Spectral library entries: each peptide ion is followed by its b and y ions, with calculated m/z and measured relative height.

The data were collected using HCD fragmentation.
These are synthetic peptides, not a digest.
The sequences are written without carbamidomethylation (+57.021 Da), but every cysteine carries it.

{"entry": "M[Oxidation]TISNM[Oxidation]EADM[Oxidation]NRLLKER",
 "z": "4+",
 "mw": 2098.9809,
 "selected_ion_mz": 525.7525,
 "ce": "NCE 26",
 "x": [175.119,249.090,359.206,362.174,421.228,432.257,449.206,464.242,464.788,513.254,538.306,545.341,551.268,563.249,580.279,595.819,617.973,631.338,651.656,695.859,710.285,769.377,826.398,839.327,869.914],
 "I": [3,19,2,8,9,3,2,6,2,20,10,2,13,16,55,64,42,100,6,66,6,7,3,4,11],
 "ion": ["y1","b2","y8(3+)","b3","y10(3+)","y3","b4","y11(3+)","y7(2+)","y12(3+)","y8(2+)","y4","y13(3+)","b5","y14(3+)","y9(2+)","y15(3+)","y10(2+)","y16(3+)","y11(2+)","b6","y12(2+)","y13(2+)","b7","y14(2+)"]}

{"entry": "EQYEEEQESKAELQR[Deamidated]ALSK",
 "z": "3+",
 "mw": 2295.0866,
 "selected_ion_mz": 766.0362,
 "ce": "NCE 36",
 "x": [147.113,234.145,258.108,347.229,418.266,421.172,575.351,616.354,703.410,744.904,809.426,816.494,873.947,938.468,945.536,1016.573,1231.700],
 "I": [41,78,93,42,100,5,14,7,21,5,14,18,16,15,12,21,7],
 "ion": ["y1","y2","b2","y3","y4","b3","y5","y11(2+)","y6","y13(2+)","y14(2+)","y7","y15(2+)","y16(2+)","y8","y9","y11"]}

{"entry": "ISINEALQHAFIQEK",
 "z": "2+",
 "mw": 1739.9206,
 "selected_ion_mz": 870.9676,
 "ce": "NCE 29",
 "x": [147.113,201.123,276.155,404.214,517.298,628.330,664.366,714.367,735.404,770.910,814.426,872.462,1000.521,1077.569,1113.605,1184.642,1224.637,1313.685,1337.721,1427.728,1465.780],
 "I": [27,20,51,56,20,22,31,57,53,64,96,100,82,27,84,78,53,19,48,18,18],
 "ion": ["y1","b2","y2","y3","y4","b6","y5","y12(2+)","y6","y13(2+)","y14(2+)","y7","y8","b10","y9","y10","b11","y11","b12","y12","b13"]}

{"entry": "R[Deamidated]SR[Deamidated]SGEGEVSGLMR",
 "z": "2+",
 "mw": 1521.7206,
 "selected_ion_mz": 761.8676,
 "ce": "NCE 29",
 "x": [175.119,245.124,306.159,402.210,476.265,517.750,561.266,563.297,639.809,662.365,674.812,683.325,791.408,848.429,977.472,1034.494,1121.526,1278.611,1348.616,1365.643],
 "I": [9,10,11,4,17,2,3,44,3,28,4,7,11,63,18,67,100,6,2,6],
 "ion": ["y1","b2","y2","b3","y4","y10(2+)","y11(2+)","y5","y12(2+)","y6","b13(2+)","y13(2+)","y7","y8","y9","y10","y11","y12","b13","y13"]}

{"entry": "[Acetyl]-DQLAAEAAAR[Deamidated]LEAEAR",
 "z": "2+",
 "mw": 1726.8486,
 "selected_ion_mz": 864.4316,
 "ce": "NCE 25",
 "x": [175.119,246.156,286.103,375.199,399.187,446.236,470.225,541.262,575.278,670.304,688.362,741.341,812.378,845.448,883.416,916.485,987.522,1058.559,1153.585,1187.601,1258.639,1329.676],
 "I": [9,18,38,19,75,31,100,53,33,52,43,55,50,28,27,49,50,41,8,31,33,18],
 "ion": ["y1","y2","b2","y3","b3","y4","b4","b5","y5","b6","y6","b7","b8","y7","b9","y8","y9","y10","b11","y11","y12","y13"]}

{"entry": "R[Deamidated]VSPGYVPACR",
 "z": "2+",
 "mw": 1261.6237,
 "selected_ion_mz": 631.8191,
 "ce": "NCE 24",
 "x": [175.119,257.161,344.193,406.187,460.226,503.239,503.742,553.277,602.308,661.330,760.399,765.371,822.393,919.445,1006.477,1105.546],
 "I": [2,28,28,2,100,59,83,2,23,3,7,6,7,65,55,2],
 "ion": ["y1","b2","b3","y3","y8(2+)","y4","y9(2+)","y10(2+)","y5","b6","b7","y6","y7","y8","y9","y10"]}

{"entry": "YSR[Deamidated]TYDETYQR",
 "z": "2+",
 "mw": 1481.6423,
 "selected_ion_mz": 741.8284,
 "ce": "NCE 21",
 "x": [175.119,251.103,303.178,408.188,466.241,487.714,509.235,567.289,616.781,660.297,672.299,696.331,787.326,811.358,916.368,974.421,1017.416,1075.469,1180.479,1232.554,1308.538,1319.586],
 "I": [18,23,16,46,24,1,33,26,73,23,12,27,9,57,5,65,5,100,2,6,6,1],
 "ion": ["y1","b2","y2","b3","y3","y7(2+)","b4","y4","y9(2+)","y10(2+)","b5","y5","b6","y6","b7","y7","b8","y8","b9","y9","b10","y10"]}

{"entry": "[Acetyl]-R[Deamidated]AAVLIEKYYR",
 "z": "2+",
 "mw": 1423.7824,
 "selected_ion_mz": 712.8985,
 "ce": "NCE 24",
 "x": [175.119,200.103,271.140,338.182,342.177,441.246,492.779,501.246,542.313,554.330,577.832,613.351,629.341,667.414,758.383,796.456,871.467,984.551,1083.620,1154.657,1225.694],
 "I": [15,67,39,7,79,77,9,22,20,39,44,100,27,19,49,6,60,95,45,27,99],
 "ion": ["y1","b1","b2","y2","b3","b4","y7(2+)","y3","y8(2+)","b5","y9(2+)","y10(2+)","y4","b6","y5","b7","y6","y7","y8","y9","y10"]}

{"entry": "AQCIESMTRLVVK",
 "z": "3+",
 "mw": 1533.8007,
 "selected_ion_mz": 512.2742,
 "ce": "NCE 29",
 "x": [147.113,200.103,246.181,360.134,467.281,531.802,588.344,668.360,715.482,732.389,846.523,933.555,1062.598],
 "I": [5,17,6,4,6,16,21,100,2,3,2,5,9],
 "ion": ["y1","b2","y2","b3","y8(2+)","y9(2+)","y10(2+)","y11(2+)","y6","y12(2+)","y7","y8","y9"]}

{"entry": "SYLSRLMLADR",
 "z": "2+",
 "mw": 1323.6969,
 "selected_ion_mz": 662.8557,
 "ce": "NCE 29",
 "x": [175.119,251.103,290.146,361.183,474.267,605.308,607.320,718.392,851.444,964.528,1035.566,1150.593],
 "I": [84,17,3,4,5,11,8,15,10,9,10,100],
 "ion": ["y1","b2","y2","y3","y4","y5","b5","y6","b7","b8","b9","b10"]}